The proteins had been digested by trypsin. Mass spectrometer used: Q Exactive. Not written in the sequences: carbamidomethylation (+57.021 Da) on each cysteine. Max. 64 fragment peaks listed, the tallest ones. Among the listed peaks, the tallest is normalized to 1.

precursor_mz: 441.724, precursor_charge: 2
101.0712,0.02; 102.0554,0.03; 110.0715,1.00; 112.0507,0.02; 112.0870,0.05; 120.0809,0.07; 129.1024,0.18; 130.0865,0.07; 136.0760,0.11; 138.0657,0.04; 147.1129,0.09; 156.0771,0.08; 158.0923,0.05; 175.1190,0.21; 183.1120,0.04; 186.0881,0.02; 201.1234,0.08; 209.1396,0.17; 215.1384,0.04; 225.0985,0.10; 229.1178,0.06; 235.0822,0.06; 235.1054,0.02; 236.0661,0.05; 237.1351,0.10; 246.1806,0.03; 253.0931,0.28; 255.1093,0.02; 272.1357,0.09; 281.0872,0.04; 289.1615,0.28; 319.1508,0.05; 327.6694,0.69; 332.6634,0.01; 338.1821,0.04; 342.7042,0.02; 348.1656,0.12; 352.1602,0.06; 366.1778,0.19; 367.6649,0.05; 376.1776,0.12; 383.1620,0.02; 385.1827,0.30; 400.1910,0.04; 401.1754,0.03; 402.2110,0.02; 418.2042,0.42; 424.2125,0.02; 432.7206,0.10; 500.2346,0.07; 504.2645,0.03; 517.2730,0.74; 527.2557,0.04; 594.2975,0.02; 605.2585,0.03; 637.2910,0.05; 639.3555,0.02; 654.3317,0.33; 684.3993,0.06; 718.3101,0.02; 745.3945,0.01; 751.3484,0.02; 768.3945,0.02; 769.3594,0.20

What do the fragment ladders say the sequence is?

In neutral form, the 2+ precursor at m/z 441.724 has a mass of 881.433 Da.

y series, read from the C-terminus, beginning at water plus a proton (19.018):
y1 175.1190: +156.1012 = R
y2 289.1615: +114.0425 = N
y3 418.2042: +129.0427 = E
y4 517.2730: +99.0688 = V
y5 654.3317: +137.0587 = H
y6 769.3594: +115.0277 = D
Step from the last y ion to MH+: 113.08 = L/I

b-ion series, N-terminus onward, starting at 1.007 (a proton):
b2 229.1178: +228.1105 = a gap consistent with D + L/I, or E + V, or M + P
b3 366.1778: +137.0600 = H

The spectrum matches IDHVENR, whose calculated mass is 881.436 Da. Caveat: nothing in these steps tells L from I.

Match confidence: 0.99
Peaks accounted for: Imm-E (102.06) | Imm-H (110.07) | Imm-R-NH3 (112.09) | y_1-NH3 (158.09) | y_1 (175.12) | a_2 (201.12) | int. HV-CO (209.14) | int. DH-CO (225.10) | b_2 (229.12) | int. HV (237.14) | int. DH (253.09) | y_2-NH3 (272.14) | y_2 (289.16) | y_5++ (327.67) | a_3 (338.18) | b_3-H2O (348.17) | int. DHV (352.16) | b_3 (366.18) | y_6-H2O++ (376.18) | y_6++ (385.18) | y_3-H2O (400.19) | y_3-NH3 (401.18) | y_3 (418.20) | p-H2O++ (432.72) | y_4 (517.27) | y_5 (654.33) | y_6-H2O (751.35) | y_6 (769.36)